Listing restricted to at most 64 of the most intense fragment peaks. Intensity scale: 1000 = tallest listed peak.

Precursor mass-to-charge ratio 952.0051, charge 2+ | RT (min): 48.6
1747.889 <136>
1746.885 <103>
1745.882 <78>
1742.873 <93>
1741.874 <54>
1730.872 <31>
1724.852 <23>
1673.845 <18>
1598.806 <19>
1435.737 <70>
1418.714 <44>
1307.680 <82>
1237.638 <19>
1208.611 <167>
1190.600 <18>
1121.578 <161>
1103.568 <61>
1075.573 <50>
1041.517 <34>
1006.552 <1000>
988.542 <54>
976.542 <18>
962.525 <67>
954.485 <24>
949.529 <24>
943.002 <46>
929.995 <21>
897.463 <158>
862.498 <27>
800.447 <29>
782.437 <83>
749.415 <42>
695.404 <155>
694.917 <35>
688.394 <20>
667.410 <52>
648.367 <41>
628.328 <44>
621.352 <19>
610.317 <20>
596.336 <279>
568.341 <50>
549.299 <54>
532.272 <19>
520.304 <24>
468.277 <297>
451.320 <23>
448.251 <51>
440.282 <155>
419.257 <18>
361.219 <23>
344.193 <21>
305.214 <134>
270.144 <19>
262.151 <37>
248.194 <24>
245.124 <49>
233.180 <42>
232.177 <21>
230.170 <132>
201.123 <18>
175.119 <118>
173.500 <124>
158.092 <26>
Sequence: (+304.21)-YQVSDGSLTVTSVSR
Conf.: 99%
Elemental formula: C75[13C]7H136N20[15N]2O29; Theoretical neutral mass: 1902.0019 Da; Mass error: -3.3 ppm; Cleavages seen: 14 of 14; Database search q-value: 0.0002
Assigned peaks:
  175.119 y1
  262.151 y2
  361.219 y3
  448.251 y4
  549.299 y5
  648.367 y6
  749.415 y7
  862.498 y8
  949.529 y9
  1006.552 y10
  1121.578 y11
  1208.611 y12
  1307.680 y13
  1435.737 y14
  468.277 b1
  596.336 b2
  695.404 b3
  782.437 b4
  897.463 b5
  954.485 b6
  1041.517 b7
  158.092 y1-NH3
  245.124 y2-NH3
  344.193 y3-NH3
  532.272 y5-NH3
  988.542 y10-H2O
  1103.568 y11-H2O
  1190.600 y12-H2O
  1418.714 y14-NH3
  1237.638 b9-H2O
  440.282 a1
  568.341 a2
  667.410 a3
  943.002 precursor-H2O^2
  201.123 internal SL
  305.214 intact tag

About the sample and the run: Species: Rattus norvegicus. Sample details: material: whole brain. Protease: trypsin. Acquisition: HCD on Orbitrap Fusion.